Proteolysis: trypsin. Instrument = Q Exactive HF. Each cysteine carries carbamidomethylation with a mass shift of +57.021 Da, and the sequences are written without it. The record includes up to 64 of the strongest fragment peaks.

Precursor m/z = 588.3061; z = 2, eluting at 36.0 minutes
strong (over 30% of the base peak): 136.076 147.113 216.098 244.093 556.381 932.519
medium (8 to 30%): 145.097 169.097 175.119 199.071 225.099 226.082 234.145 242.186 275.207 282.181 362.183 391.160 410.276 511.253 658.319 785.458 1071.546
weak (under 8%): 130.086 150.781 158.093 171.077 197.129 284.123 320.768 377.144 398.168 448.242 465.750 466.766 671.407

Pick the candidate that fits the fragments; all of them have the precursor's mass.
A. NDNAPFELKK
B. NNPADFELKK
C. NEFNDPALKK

Candidate C.

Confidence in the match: confident, 99%
Fragment ions: 130.086 = y1-NH3+, 147.113 = y1+, 169.097 = internal-PA, 216.098 = a2+, 226.082 = b2-H2O+, 242.186 = internal-LK, 244.093 = b2+, 275.207 = y2+, 282.181 = internal-PAL, 284.123 = internal-DPA, 377.144 = internal-FND, 391.160 = b3+, 398.168 = internal-NDPA, 410.276 = internal-PALK, 466.766 = y8++, 556.381 = y5+, 671.407 = y6+, 785.458 = y7+, 932.519 = y8+